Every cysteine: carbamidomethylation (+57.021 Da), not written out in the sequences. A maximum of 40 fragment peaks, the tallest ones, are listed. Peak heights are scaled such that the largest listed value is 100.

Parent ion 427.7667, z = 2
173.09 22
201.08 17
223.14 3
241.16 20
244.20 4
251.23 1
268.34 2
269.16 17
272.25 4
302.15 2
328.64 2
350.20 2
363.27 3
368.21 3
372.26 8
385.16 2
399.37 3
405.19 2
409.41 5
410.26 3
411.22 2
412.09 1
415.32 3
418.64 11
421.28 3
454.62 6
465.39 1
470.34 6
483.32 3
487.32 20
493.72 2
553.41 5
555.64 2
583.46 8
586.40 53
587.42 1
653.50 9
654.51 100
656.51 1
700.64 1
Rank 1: SIALAMIK[Label:13C(6)15N(2)]
Reliability: 0.99
Mods: a heavy SILAC label on K8
Source protein: Aminomethyltransferase (gcvT, A6QH81)
Observed mass: 853.519 Da
Order not shown by the fragments: S1-I2, M6-K8
Assigned peaks:
173.09 22 a2+
201.08 17 b2+
223.14 3 none
241.16 20 none
244.20 4 a3+
251.23 1 none
268.34 2 none
269.16 17 none
272.25 4 b3+
302.15 2 none
328.64 2 none
350.20 2 none
363.27 3 none
368.21 3 none
372.26 8 none
385.16 2 none
399.37 3 y3+
405.19 2 none
409.41 5 none
410.26 3 none
411.22 2 none
412.09 1 none
415.32 3 none
418.64 11 prec-H2O++
421.28 3 none
454.62 6 none
465.39 1 none
470.34 6 y4+
483.32 3 none
487.32 20 none
493.72 2 none
553.41 5 none
555.64 2 none
583.46 8 y5+
586.40 53 none
587.42 1 none
653.50 9 none
654.51 100 y6+
656.51 1 none
700.64 1 none

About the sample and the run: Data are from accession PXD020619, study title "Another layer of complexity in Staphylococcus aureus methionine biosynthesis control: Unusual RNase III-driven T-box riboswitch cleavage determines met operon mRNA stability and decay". Species: Staphylococcus aureus subsp. aureus str. Newman. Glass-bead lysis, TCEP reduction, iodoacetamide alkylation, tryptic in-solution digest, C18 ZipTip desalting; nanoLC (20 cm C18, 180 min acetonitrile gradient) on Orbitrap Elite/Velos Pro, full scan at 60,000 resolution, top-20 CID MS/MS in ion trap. Cleaved with trypsin. The method of fragmentation was CID. Fragment m/z values are accurate only to about 0.5.